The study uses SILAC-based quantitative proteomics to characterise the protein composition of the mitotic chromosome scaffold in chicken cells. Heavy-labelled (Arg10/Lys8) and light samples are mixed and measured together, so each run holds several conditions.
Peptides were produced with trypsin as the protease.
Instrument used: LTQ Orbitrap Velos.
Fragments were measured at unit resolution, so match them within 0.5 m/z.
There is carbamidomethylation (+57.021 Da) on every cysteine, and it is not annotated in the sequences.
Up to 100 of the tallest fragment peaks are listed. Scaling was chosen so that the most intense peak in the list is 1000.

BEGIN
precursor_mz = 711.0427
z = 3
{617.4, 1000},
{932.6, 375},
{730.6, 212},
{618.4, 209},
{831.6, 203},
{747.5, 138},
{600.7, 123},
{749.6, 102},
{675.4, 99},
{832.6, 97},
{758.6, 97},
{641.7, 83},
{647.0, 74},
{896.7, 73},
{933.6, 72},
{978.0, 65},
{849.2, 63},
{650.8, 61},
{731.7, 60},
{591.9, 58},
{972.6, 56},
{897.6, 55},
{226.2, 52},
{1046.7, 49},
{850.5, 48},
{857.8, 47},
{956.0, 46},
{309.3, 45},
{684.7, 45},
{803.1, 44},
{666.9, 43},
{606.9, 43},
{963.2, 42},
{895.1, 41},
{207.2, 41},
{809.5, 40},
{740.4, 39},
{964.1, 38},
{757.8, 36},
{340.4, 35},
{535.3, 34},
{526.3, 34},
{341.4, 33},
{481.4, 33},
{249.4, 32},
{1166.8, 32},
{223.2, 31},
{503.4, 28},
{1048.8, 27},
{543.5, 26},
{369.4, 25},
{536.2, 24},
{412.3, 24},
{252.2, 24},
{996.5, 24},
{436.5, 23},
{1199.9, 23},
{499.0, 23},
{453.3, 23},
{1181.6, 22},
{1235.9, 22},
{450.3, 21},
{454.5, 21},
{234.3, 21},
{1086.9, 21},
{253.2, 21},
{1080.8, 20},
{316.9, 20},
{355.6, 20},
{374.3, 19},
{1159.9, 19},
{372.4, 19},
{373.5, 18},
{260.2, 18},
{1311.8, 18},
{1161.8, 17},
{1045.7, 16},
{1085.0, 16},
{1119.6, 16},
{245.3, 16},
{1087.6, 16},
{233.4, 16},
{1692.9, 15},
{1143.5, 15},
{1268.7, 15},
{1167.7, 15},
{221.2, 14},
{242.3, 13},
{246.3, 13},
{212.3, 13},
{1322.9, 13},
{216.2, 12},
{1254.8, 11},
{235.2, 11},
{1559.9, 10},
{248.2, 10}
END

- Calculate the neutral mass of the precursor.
  2130.106 Da, which is the difference m/z − 1.00728 multiplied by 3.

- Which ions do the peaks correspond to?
  234.3	y(2)
617.4	y(6)
309.3	y(6) 2+
730.6	y(7)
831.6	y(8)
932.6	y(9)
747.5	b(7)
972.6	b(9)
600.7	b(11) 2+
650.8	b(12) 2+
503.4	y(5)-NH3
543.5	b(5)-H2O
207.2	a(2)
618.4	y(6) isotope
731.7	y(7) isotope
832.6	y(8) isotope
933.6	y(9) isotope

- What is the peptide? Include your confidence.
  {"SFGLRDAPQNLTTLPTANSK": "firm"}

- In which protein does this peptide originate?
  ATP-dependent RNA helicase (DDX31, A0A8V1AJY9), residues 649 to 668.

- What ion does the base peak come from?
  The ion observed at m/z 617.4 is y(6). It represents the last 6 residues (PTANSK), charge 1+.

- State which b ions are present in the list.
  b7, b9, b11 and b12.

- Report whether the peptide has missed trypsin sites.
  missed=1; after R5.